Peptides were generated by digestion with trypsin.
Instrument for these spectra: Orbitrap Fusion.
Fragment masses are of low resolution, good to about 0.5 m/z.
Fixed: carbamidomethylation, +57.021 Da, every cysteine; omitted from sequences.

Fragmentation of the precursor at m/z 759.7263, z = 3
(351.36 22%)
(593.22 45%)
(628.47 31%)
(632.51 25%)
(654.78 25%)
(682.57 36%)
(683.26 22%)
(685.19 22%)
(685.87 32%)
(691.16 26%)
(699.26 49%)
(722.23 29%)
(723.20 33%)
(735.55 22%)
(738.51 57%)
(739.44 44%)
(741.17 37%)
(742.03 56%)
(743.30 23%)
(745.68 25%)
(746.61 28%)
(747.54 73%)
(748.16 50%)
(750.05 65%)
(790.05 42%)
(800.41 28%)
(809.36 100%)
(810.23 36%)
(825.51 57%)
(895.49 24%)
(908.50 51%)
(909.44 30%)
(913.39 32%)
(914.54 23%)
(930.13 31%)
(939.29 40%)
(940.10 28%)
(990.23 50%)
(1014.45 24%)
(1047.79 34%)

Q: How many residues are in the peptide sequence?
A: Number of residues: 22.

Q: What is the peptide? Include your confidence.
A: ASLQDLATLTGGQLVSEELGM[Oxidation]K (confidence 99%)

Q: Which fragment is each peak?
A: 593.22: y5; 632.51: y12++; 683.26: y13++; 685.87: b14++; 699.26: b7; 722.23: y6; 790.05: y15++; 800.41: b8; 809.36: y7; 810.23: y7 isotope; 825.51: y16++; 895.49: b9-H2O; 908.50: y8; 909.44: y8 isotope; 913.39: b9; 914.54: b9 isotope; 939.29: y18++; 1014.45: b10

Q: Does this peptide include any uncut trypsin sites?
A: No missed cleavages.

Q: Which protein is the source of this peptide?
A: Uncharacterized protein (KP509_20G020600, A0A8T2SFS1), residues 342 to 363 (other genes whose proteins hold it: 1).

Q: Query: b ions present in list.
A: b7, b8, b9, b10 and b14.